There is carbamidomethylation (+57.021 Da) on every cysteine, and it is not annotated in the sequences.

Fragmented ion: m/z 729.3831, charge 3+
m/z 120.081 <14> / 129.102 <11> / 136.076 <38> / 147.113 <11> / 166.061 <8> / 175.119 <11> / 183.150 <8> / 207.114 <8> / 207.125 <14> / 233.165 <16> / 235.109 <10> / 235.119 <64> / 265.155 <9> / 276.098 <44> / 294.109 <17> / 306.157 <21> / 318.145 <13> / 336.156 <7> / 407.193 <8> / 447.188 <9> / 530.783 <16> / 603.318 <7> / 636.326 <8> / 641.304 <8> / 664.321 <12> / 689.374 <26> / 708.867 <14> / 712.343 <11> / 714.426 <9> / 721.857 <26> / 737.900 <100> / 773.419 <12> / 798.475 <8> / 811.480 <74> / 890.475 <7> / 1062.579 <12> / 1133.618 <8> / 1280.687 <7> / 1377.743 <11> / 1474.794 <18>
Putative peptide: (+43.01)-SYLPHAPPFAGGHPAQLGLGR (confident)
Formula: C100H148N30O26
Calculated monoisotopic mass: 2185.1181 Da
Bonds covered: 11 of 20
Protein match: Transcription factor JunB (JUNB, P17275)
Residues: 214-234
Residues whose order the peaks leave open: S1-Y2, P4-H5, G11-H13, A15-G20
Annotation: 120.081 imm F, 136.076 imm Y, 175.119 y1, 207.125 internal PH-CO, 235.119 internal PH, 276.098 b2-H2O, 294.109 b2, 306.157 internal PHA, 407.193 b3, 641.304 b5, 689.374 y14++, 712.343 b6, 714.426 y7, 737.900 y15++, 773.419 y16++, 811.480 y8, 890.475 y18++, 1062.579 y11, 1133.618 y12, 1280.687 y13, 1377.743 y14, 1474.794 y15

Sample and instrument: The sample derives from Homo sapiens. Experimental condition: clinical group: histologically normal; time: adult; material: monocytes; extract: basic reversed-phase peptide fractionation; method: basic reversed-phase fractionation, LTQ Orbitrap Elite; fraction: 02. Fragmentation used: HCD.